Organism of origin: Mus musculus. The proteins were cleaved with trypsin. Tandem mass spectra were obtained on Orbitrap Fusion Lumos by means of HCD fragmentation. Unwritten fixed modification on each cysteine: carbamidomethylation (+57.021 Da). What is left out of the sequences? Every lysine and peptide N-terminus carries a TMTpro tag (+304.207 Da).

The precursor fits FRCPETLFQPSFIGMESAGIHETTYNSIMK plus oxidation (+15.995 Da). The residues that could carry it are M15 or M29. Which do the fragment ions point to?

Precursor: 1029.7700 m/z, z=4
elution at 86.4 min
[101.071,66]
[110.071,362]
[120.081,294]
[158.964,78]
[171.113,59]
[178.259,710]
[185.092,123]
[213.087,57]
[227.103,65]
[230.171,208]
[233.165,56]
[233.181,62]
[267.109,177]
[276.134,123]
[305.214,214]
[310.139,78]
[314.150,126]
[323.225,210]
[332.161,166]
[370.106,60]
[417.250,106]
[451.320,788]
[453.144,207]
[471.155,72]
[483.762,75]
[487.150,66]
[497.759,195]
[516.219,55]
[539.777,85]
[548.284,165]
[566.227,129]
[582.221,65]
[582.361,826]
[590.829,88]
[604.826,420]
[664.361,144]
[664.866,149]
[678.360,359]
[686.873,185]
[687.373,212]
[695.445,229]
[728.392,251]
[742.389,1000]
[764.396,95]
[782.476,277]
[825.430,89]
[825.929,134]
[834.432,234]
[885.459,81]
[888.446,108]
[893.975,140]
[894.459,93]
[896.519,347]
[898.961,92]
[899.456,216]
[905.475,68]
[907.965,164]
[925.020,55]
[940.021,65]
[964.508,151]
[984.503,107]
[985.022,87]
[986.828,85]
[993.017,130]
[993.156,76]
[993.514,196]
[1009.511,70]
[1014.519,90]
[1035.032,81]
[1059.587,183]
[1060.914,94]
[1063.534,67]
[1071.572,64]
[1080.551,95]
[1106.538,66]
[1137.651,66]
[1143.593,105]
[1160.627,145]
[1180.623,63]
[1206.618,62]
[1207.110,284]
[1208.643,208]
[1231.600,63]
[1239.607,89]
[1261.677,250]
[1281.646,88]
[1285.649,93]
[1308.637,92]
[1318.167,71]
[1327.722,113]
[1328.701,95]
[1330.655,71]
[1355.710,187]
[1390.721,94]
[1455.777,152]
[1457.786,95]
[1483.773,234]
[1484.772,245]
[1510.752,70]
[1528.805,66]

A fit to y2 at 582.361, y4 at 782.476 and y5 at 896.519 is obtained with M15 and not with M29. M15 carries the modification: FRCPETLFQPSFIGM[+15.9949]ESAGIHETTYNSIMK.

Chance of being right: 0.99
Interpreted peaks: {"101.071": "Q immonium", "110.071": "H immonium", "120.081": "F immonium", "171.113": "internal IG", "185.092": "internal PS", "227.103": "internal PE", "267.109": "internal HE", "276.134": "internal FQ", "305.214": "whole tag", "314.150": "internal PSF-H2O", "332.161": "internal PSF", "451.320": "y1", "497.759": "b5^2", "548.284": "b6^2", "582.361": "y2", "604.826": "b7^2", "678.360": "b8^2", "695.445": "y3", "742.389": "b9^2", "764.396": "y10^2", "782.476": "y4", "825.430": "b11-H2O^2", "825.929": "b11-H2O^2 isotope", "834.432": "b11^2", "896.519": "y5", "898.961": "b12-H2O^2", "899.456": "b12-NH3^2", "907.965": "b12^2", "964.508": "b13^2", "984.503": "b14-NH3^2", "993.017": "b14^2", "993.514": "b14^2 isotope", "1059.587": "y6", "1160.627": "y7", "1208.643": "b7", "1261.677": "y8", "1308.637": "y21-NH3^2", "1327.722": "a8", "1355.710": "b8", "1390.721": "y9", "1455.777": "a9", "1483.773": "b9", "1484.772": "b9 isotope", "1510.752": "y10-NH3"}